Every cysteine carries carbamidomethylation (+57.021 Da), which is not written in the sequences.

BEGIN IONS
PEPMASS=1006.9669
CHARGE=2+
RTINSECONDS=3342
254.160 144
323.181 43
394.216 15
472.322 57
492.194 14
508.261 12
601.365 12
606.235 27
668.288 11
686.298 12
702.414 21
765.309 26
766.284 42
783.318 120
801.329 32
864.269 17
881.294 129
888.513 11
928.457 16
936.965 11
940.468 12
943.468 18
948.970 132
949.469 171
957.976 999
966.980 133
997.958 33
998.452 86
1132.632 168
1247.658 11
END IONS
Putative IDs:
  RPS(ph)ANCDPFSVTEALIR (confidence 0.99)
Chemical formula: C82H134N25O30PS
Error: +0.3 ppm
Intensity explained: 76%
From protein: Glutamine synthetase (GLUL, P15104)
Protein positions: 341-357
Taxon: Homo sapiens
Precursor neutral mass: 2011.919 Da
Order not fixed by the main ion series: R1-P2, S3-A4, P8-F9, S10-V11, A14-R17
Peak identities:
* 472.322 = y4
* 601.365 = y5
* 702.414 = y6
* 888.513 = y8
* 1132.632 = y10
* 1247.658 = y11
* 254.160 = b2
* 492.194 = b4
* 606.235 = b5
* 881.294 = b7
* 323.181 = b3-H3PO4
* 394.216 = b4-H3PO4
* 508.261 = b5-H3PO4
* 668.288 = b6-H3PO4
* 783.318 = b7-H3PO4
* 864.269 = b7-NH3
* 957.976 = p-H3PO4 2+
* 997.958 = p-H2O 2+
* 998.452 = p-NH3 2+

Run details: The sample is from Homo sapiens. Enzyme: trypsin. Spectrometer: autoflex.